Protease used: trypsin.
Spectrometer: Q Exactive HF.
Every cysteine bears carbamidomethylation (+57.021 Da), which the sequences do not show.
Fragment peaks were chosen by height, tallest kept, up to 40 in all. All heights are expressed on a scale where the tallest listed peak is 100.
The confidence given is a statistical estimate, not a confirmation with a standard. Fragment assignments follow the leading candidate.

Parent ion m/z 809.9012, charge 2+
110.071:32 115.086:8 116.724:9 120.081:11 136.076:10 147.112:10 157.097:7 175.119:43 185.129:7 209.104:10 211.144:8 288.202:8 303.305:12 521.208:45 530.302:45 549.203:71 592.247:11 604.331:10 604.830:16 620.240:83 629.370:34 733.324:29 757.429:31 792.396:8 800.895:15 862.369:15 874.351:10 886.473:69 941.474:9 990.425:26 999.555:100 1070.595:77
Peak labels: 175.119 y1; 288.202 y2; 530.302 y5; 629.370 y6; 757.429 y7; 886.473 y8; 999.555 y9; 1070.595 y10; 604.331 y11^2; 549.203 b5; 620.240 b6; 733.324 b7; 862.369 b8; 990.425 b9; 521.208 a5; 592.247 a6; 800.895 precursor-H2O^2; 157.097 internal VG; 185.129 internal AI; 209.104 internal HA; 110.071 imm. H
Leading candidate: [Gln->pyro-Glu]-QNADHAIEQVGGQLR (99%)
PTMs: cyclisation to pyroglutamate on the N-terminus
Formula: C67H107N23O24
Error: +1.2 ppm
Bonds covered: 9 of 14
Observed mass: 1617.788 Da
Order not shown by the fragments: Q1-D4, G11-Q13